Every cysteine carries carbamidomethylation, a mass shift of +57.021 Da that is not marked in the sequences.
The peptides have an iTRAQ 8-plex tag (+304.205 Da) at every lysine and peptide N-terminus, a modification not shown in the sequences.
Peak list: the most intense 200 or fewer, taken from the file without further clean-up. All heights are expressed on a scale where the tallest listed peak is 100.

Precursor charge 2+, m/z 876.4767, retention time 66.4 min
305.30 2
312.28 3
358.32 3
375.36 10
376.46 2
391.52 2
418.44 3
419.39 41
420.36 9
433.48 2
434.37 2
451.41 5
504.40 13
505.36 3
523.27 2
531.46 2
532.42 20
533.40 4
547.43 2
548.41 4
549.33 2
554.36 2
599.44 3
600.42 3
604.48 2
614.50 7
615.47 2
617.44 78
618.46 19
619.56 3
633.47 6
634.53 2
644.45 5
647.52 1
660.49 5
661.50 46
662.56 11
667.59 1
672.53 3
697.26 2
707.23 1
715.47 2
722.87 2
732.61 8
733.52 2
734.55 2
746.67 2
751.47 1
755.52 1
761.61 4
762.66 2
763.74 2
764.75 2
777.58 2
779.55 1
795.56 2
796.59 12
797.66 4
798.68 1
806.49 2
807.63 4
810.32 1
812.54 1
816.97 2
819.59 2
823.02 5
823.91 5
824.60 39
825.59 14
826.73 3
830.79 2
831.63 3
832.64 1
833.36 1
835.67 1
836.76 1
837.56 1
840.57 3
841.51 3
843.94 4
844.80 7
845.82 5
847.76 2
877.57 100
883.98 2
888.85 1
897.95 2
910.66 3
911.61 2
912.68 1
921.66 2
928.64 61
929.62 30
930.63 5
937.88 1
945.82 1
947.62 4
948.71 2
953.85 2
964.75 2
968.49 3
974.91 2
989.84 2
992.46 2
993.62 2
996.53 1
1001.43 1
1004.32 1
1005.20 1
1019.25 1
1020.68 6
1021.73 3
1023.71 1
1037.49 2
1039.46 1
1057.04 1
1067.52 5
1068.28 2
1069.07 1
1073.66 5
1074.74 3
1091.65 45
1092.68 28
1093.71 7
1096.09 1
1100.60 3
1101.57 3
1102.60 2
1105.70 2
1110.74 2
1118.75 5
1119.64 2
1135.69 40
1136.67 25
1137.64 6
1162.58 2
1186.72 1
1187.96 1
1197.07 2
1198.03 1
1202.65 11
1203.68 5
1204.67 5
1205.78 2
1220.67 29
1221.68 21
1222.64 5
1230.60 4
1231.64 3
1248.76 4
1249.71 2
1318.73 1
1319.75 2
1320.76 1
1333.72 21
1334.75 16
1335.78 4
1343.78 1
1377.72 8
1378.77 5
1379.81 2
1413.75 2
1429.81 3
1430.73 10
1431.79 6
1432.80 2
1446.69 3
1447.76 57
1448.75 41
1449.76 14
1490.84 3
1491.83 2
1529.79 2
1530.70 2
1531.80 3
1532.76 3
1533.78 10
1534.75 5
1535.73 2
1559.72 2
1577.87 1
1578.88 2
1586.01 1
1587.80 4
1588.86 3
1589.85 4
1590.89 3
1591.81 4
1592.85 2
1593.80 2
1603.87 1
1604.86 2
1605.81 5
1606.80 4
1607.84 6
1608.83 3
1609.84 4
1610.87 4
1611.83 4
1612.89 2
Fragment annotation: y5 at 617.44; y8 at 928.64; b3 at 661.50; y9 at 1091.65; b1 at 419.39; b7 at 1135.69; b4 at 824.60; y8 M+1 at 929.62; y10 at 1220.67; y9 M+1 at 1092.68; b7 M+1 at 1136.67; y11 at 1333.72; y10 M+1 at 1221.68; b2 at 532.42; y5 M+1 at 618.46; y11 M+1 at 1334.75; b4 M+1 at 825.59; y4 or a2 at 504.40; a4 at 796.59; b3 M+1 at 662.56; y10-18 at 1202.65; y3 at 375.36; b1 M+1 at 420.36; b9 at 1377.72; y6 at 732.61; b6 at 1020.68; a3 at 633.47; y9-18 at 1073.66; b3-17 at 644.45; b9 M+1 at 1378.77; b7-17 at 1118.75; b8 at 1248.76; b2 M+1 at 533.40; y7 at 831.63; y5-18 at 599.44; b6 M+1 at 1021.73; b10 at 1490.84; y9-18 M+1 at 1074.74; b7-17 M+1 at 1119.64; b8 M+1 at 1249.71; y6 M+1 at 733.52; y3 M+1 at 376.46; b10 M+1 at 1491.83; b4-18 at 806.49; b5 at 921.66; y6-17 at 715.47; y7 M+1 at 832.64
ID: NIEYPVDLEISR
Confidence: confident, 99%
Not ruled out: none in contention
Molecular formula: C71[13C]7H126N19[15N]O25 | Mass error: -1.1 ppm | Matched intensity: 54% | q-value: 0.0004 | Protein match: Ubiquitin carboxyl-terminal hydrolase 10 (Usp10, Q3KR59) | Protein positions: 699-710 | Measured neutral mass: 1750.939 Da | Stretches of unproven order: S11-R12

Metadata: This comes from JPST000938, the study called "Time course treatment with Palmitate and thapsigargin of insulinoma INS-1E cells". The origin of the sample is Rattus rattus. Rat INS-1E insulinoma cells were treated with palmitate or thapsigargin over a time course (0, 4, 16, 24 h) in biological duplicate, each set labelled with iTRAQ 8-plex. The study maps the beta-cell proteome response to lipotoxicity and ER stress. Sample conditions: material: INS-1E insulinoma cells; strain: INS-1E. The proteins had been digested by trypsin. Measured on LTQ Orbitrap Velos (CID). Fragments were measured at unit resolution, so match them within 0.5 m/z.